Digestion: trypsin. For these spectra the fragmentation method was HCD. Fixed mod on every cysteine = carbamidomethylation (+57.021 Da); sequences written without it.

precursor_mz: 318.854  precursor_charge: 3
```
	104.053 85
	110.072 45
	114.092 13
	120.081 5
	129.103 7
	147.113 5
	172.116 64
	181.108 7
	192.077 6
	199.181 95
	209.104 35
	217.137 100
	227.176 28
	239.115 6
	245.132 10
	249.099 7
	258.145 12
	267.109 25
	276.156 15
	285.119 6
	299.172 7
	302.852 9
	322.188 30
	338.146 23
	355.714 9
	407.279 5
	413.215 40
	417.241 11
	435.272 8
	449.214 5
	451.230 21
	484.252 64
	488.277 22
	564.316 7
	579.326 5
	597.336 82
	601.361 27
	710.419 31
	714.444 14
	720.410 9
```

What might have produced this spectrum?
MILLAHEK, 99%

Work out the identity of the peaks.
217.137 = a(2), 199.181 = internal IL-28, 104.053 = immonium M, 597.336 = y(5), 484.252 = y(4), 110.072 = immonium H, 413.215 = y(3), 209.104 = internal AH, 710.419 = y(6), 322.188 = internal LAH, 227.176 = internal IL, 267.109 = internal HE, 338.146 = internal AHE, 451.230 = internal LAHE, 276.156 = y(2), 258.145 = y(2)-18, 245.132 = b(2), 355.714 = y(6)^2+, 435.272 = internal LLAH, 299.172 = y(5)^2+, 129.103 = y(1)-18, 181.108 = internal AH-28, 249.099 = internal HE-18, 239.115 = internal HE-28, 147.113 = y(1), 579.326 = y(5)-18

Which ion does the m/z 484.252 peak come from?
Ion: y(4). m/z: 484.252. Corresponds to the last 4 residues (AHEK), charge 1+.

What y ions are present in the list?
y1, y2, y3, y4, y5 and y6.

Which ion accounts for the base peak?
At m/z 217.137: a(2), corresponding to the first 2 residues (MI), charge 1+, minus CO.

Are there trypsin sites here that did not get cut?
Zero.